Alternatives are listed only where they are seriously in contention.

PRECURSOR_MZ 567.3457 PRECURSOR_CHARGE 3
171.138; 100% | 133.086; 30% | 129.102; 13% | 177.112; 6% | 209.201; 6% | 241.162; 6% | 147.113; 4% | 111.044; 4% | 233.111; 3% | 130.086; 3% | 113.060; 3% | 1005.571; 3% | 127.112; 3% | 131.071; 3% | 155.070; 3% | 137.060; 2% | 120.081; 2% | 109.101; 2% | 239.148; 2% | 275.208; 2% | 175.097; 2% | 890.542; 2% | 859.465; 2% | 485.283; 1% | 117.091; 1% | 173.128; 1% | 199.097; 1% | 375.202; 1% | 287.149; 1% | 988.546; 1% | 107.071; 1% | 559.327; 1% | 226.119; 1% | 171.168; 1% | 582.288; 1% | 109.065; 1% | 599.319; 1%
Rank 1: no confident match
Neutral mass: 1699.015 Da

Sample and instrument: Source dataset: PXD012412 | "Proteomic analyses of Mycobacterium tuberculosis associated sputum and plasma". Organisms in this study: Mycobacterium tuberculosis and Homo sapiens. The sample: extract: FASP tryptic digest. For digestion, trypsin was used. The instrument in this experiment was Q Exactive; ions were fragmented by HCD.